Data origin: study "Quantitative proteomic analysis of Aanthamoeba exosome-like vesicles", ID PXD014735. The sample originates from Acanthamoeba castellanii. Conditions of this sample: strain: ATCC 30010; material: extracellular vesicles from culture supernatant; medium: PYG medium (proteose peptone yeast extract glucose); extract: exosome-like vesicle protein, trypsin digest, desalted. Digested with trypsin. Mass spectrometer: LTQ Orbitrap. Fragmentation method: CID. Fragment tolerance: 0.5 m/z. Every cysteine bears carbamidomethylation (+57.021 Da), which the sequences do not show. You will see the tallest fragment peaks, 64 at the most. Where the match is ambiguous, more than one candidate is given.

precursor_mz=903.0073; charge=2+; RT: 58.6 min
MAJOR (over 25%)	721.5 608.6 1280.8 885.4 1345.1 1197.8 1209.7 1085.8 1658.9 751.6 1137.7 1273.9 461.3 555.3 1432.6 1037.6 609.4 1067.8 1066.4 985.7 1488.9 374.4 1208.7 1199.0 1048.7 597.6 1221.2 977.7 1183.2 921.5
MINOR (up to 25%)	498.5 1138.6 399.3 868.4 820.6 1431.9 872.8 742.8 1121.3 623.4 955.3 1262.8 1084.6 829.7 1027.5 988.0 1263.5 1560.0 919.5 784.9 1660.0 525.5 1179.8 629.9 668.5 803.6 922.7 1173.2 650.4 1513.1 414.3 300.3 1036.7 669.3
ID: LVEAIAATDTVLFSGAVK
Probability correct: 99%
Modified residues: none; Calculated monoisotopic mass: 1803.9982 Da; Mass error: +1.0 ppm; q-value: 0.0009; From protein: Leucine-binding protein domain-containing protein (ACA1_279470, L8H749); Residues: 550-567; Protein's organism: Acanthamoeba castellanii
Peaks accounted for: {"300.3": "y3-NH3", "374.4": "y4", "461.3": "y5", "498.5": "a5", "597.6": "b6", "608.6": "y6", "650.4": "b7-H2O", "668.5": "b7", "721.5": "y7", "751.6": "b8-H2O", "803.6": "y8-NH3", "820.6": "y8", "921.5": "y9", "922.7": "y9 isotope", "985.7": "b10", "1036.7": "y10", "1084.6": "b11", "1137.7": "y11", "1138.6": "y11 isotope", "1179.8": "b12-H2O", "1197.8": "b12", "1199.0": "b12 isotope", "1208.7": "y12", "1262.8": "y13-NH3", "1345.1": "b13", "1431.9": "b14", "1488.9": "b15", "1560.0": "b16", "1658.9": "b17", "1660.0": "b17 isotope"}